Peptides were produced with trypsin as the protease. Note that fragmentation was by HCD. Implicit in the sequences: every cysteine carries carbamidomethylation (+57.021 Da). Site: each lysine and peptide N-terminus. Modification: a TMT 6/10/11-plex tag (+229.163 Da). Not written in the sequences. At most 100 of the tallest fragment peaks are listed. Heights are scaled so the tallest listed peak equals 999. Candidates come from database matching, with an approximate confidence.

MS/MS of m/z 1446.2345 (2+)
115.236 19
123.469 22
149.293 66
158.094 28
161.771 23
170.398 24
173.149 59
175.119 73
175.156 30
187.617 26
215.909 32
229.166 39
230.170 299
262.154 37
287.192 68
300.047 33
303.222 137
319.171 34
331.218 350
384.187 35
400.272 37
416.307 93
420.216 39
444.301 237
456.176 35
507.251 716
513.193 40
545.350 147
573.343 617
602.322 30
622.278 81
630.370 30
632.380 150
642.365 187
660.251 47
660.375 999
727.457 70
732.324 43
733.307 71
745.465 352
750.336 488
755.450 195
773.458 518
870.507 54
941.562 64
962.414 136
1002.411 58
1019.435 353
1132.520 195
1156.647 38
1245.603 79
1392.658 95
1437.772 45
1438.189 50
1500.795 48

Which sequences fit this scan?
TLESLPATNSQQFILGPDQDSTGSR
Chance of being right: 99%

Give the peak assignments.
  175.119 y1
  262.154 y2
  319.171 y3
  420.216 y4
  507.251 y5
  622.278 y6
  750.336 y7
  962.414 y9
  1019.435 y10
  1132.520 y11
  1245.603 y12
  331.218 b1
  444.301 b2
  573.343 b3
  660.375 b4
  773.458 b5
  870.507 b6
  1156.647 b9
  158.094 y1-NH3
  732.324 y7-H2O
  733.307 y7-NH3
  1002.411 y10-NH3
  642.365 b4-H2O
  755.450 b5-H2O
  303.222 a1
  416.307 a2
  545.350 a3
  632.380 a4
  745.465 a5
  384.187 int. PATN
  230.170 intact tag

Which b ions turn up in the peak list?
b1, b2, b3, b4, b5, b6 and b9.

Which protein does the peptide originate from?
Protein SLC31A2 (Slc31a2, Q9CPU9, Mus musculus), residues 54 to 78.

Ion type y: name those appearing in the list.
y1, y2, y3, y4, y5, y6, y7, y9, y10, y11 and y12.

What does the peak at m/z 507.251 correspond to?
The ion observed at m/z 507.251 is y5. It represents the last 5 residues (STGSR), charge 1+.